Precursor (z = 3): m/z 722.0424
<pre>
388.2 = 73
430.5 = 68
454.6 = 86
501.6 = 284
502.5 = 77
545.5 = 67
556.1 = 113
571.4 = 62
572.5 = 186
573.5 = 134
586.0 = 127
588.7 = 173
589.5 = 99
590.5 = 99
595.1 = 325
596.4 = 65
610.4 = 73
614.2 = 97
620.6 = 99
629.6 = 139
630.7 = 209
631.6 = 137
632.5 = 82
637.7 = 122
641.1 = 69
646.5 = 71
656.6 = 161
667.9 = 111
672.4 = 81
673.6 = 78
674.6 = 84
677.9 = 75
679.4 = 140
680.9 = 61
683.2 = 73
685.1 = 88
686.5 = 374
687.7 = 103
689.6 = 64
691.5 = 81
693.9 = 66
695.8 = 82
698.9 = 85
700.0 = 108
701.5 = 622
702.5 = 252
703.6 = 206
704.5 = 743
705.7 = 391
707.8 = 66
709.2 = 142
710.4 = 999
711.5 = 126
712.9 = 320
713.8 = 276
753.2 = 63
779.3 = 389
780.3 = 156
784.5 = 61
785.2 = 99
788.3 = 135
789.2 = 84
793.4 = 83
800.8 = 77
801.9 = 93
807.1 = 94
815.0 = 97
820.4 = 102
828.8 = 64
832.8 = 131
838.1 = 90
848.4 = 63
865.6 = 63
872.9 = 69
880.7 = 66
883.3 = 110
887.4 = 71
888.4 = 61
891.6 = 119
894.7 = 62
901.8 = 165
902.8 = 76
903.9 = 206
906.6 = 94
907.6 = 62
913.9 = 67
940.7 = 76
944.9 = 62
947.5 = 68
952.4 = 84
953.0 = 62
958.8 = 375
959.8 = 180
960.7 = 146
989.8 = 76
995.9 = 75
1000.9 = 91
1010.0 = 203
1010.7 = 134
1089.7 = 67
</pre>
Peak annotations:
430.5	y4
501.6	y5
588.7	y6
701.5	y7
800.8	y8
901.8	y9
958.8	y10
637.7	y13²⁺
788.3	y16²⁺
691.5	b6
820.4	b7
891.6	b8
832.8	b16²⁺
903.9	b18²⁺
779.3	y16-H2O²⁺
595.1	b11-H2O²⁺
502.5	y5 iso1
702.5	y7 iso1
902.8	y9 iso1
959.8	y10 iso1
ID: EEM[Oxidation]LATEAESVGTVISAALVK (99%)
Calculated mass: 2163.0981 Da | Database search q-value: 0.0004 | Source protein: Elongation factor Ts (SELMODRAFT_60716, D8QTN3) | Residues: 424-444 | Species: Selaginella moellendorffii

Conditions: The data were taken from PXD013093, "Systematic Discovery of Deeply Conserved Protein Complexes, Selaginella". The sample under study is from Selaginella moellendorffii. The sample: run type: fraction series; material: green tissue; extract: native protein extract, size exclusion chromatography; fraction: SEC fraction 05. Enzyme used for proteolysis: trypsin. Instrument: Orbitrap Fusion Lumos. MS2 resolution: low (0.5 m/z tolerance).